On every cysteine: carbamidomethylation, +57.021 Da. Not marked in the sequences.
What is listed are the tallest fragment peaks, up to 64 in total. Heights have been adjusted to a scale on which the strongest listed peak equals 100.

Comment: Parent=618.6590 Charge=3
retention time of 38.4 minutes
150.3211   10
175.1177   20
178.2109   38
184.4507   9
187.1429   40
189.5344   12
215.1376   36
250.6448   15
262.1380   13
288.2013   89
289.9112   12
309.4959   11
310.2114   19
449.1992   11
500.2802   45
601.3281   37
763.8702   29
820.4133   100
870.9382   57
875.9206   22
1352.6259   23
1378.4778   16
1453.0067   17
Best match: LTLLRPADEEDTPDLR - 0.90
Calculated mass: 1852.9531 Da
Mass error: +1.1 ppm
Matched intensity: 72%
Backbone bonds with an ion: 7 of 15
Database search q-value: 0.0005
Identified fragments: y1 = 175.12 | a2 = 187.14 | b2 = 215.14 | y4^2 = 250.64 | y2 = 288.20 | b3-H2O = 310.21 | y4 = 500.28 | y5 = 601.33 | y13^2 = 763.87 | y14^2 = 820.41 | y15^2 = 870.94

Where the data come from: Material from Mycolicibacterium smegmatis was analysed. Sample details: material: cells; genotype: CarD-FLAG; treatment: anhydrotetracycline induction; dose: 1 ng/mL anhydrotetracycline; time: stationary phase (24 h); medium: Middlebrook 7H9 with 0.2% glycerol and 0.05% Tween 80; extract: anti-FLAG immunoprecipitation eluate. Proteins were digested with trypsin. Precursors were fragmented using HCD; instrument: Orbitrap Fusion Lumos.